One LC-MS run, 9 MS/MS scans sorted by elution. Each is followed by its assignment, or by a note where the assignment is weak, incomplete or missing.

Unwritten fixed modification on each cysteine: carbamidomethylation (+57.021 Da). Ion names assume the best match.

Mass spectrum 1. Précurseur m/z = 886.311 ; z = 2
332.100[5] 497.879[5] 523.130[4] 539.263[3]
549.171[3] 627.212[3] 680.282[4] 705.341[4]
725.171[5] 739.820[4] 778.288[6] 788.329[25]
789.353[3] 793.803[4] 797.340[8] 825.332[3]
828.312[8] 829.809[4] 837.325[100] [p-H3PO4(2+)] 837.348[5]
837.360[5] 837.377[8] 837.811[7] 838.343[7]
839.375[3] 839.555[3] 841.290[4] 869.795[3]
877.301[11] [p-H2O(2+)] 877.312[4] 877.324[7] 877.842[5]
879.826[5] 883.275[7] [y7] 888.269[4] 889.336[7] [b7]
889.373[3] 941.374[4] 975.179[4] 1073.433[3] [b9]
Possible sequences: {"DRDYSDHPSGGS[Phospho]Y[Phospho]R": 0.45, "DRDYSDHPS[Phospho]GGSY[Phospho]R": 0.05}
The peaks do not settle the modification site.

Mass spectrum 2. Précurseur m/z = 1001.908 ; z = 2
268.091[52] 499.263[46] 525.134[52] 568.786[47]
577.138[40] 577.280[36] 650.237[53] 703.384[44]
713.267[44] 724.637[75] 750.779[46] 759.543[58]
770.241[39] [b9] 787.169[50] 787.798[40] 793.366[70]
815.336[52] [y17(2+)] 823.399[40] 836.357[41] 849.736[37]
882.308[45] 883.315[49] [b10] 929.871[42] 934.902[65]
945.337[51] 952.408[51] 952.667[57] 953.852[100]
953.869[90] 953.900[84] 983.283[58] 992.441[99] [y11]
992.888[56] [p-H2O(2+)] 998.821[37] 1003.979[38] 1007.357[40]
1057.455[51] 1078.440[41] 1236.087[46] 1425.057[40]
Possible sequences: {"DGSGGAS[Phospho]GTLQPSSGGGSSNSR": 0.25, "DGSGGASGT[Phospho]LQPSSGGGSSNSR": 0.15, "DGS[Phospho]GGASGTLQPSSGGGSSNSR": 0.15}
The peaks do not settle the modification site.

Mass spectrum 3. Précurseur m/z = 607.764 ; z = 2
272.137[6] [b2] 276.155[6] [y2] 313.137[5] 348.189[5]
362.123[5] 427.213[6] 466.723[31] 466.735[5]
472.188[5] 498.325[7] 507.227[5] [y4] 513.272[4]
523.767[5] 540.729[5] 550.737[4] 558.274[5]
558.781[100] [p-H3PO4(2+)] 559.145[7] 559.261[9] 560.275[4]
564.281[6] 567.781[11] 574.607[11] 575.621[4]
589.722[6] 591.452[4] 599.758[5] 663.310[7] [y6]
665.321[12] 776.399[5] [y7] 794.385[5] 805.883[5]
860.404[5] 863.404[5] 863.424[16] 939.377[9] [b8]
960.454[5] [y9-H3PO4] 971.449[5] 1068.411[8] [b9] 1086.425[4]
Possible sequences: {"RDS[Phospho]IGVCAEK": 0.99}
Formula: C45H80N15O20PS
Explained intensity: 41%

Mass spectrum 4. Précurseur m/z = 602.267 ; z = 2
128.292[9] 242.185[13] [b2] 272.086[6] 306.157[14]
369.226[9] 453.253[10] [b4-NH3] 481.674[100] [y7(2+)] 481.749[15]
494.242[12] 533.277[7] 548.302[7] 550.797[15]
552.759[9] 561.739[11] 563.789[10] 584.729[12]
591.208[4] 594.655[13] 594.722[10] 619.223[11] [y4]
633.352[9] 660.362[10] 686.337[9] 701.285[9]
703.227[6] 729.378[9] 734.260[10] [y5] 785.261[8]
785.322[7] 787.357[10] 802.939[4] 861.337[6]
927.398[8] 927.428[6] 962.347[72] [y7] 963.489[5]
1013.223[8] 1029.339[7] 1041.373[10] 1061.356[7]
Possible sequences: {"KLPMDY[Phospho]SNR": 0.90}
Formula: C48H79N14O18PS
Explained intensity: 42%

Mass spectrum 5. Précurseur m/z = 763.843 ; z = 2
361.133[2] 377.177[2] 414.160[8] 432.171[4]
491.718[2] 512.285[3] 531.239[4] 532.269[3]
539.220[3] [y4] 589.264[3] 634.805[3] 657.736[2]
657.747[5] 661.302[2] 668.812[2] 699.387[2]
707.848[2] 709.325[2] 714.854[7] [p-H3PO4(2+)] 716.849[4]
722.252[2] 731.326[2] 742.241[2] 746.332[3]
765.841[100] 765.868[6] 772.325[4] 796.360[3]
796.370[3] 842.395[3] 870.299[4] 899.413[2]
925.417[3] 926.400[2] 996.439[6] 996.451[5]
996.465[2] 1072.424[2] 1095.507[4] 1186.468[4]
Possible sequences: {"GRPSKT[Phospho]PSPS[Phospho]QPK": 0.30, "GRPSKT[Phospho]PS[Phospho]PSQPK": 0.10, "GRPS[Phospho]KTPSPS[Phospho]QPK": 0.05, "GRPSKTPS[Phospho]PS[Phospho]QPK": 0.05}
The peaks do not settle the modification site.

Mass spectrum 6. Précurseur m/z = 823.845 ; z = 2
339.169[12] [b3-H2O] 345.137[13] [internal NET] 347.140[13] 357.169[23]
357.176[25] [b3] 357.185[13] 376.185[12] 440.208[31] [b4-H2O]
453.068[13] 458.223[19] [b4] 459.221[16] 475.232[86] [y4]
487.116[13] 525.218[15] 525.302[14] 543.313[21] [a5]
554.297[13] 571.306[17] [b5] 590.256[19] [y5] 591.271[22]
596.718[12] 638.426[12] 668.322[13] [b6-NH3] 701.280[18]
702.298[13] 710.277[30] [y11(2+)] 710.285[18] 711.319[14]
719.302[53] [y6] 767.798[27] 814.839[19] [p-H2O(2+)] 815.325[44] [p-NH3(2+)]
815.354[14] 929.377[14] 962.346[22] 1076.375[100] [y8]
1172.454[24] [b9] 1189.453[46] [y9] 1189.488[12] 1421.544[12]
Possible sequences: {"INETINY[Phospho]EDPCAK": 0.99}
Formula: C66H104N17O28PS
Explained intensity: 62%

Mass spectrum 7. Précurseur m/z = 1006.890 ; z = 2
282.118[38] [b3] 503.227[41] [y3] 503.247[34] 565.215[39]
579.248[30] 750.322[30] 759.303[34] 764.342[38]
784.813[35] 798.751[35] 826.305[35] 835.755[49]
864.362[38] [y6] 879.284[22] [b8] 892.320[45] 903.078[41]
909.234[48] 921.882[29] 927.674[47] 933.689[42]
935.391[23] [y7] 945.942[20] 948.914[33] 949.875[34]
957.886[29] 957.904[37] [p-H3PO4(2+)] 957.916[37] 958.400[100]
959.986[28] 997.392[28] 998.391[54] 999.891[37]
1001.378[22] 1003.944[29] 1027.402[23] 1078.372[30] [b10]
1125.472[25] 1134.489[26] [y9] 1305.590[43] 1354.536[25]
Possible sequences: {"SGHS[Phospho]SVEDAQATMELY[Phospho]K": 0.45, "SGHSS[Phospho]VEDAQATMELY[Phospho]K": 0.45}
The peaks do not settle the modification site.

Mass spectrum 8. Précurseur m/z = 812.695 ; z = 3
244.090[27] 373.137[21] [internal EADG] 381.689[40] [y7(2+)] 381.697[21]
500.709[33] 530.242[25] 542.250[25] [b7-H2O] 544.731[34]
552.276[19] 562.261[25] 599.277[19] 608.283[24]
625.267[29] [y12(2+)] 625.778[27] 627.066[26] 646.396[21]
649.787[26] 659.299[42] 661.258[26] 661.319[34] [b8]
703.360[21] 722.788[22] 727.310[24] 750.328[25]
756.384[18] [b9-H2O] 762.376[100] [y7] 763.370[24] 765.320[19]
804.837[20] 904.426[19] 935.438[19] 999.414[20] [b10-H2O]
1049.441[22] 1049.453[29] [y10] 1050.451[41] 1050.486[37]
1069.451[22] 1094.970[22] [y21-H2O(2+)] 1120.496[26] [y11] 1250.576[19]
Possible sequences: {"GATGATTTIY[Phospho]AVEADGDPNAGFEK": 0.55}

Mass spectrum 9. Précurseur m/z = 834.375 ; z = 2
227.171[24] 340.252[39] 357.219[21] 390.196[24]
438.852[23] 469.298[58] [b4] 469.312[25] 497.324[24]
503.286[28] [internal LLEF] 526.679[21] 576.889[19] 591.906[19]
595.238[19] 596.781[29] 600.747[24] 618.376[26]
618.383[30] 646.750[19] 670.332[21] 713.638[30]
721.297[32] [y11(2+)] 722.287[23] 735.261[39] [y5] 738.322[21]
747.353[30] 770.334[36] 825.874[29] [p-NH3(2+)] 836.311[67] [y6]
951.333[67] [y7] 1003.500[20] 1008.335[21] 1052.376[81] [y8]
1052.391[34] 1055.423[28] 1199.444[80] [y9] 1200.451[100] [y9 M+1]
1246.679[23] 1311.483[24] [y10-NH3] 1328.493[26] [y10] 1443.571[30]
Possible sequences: {"LLLEFTDTSY[Phospho]EEK": 0.99}
Formula: C72H111N14O29P
Explained intensity: 47%

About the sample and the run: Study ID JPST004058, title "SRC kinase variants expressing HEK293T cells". Sample species: Homo sapiens. Sample conditions: strain: HEK293T; material: cell lysate; extract: TiO2 phosphopeptide enrichment. Cleavage enzyme: trypsin.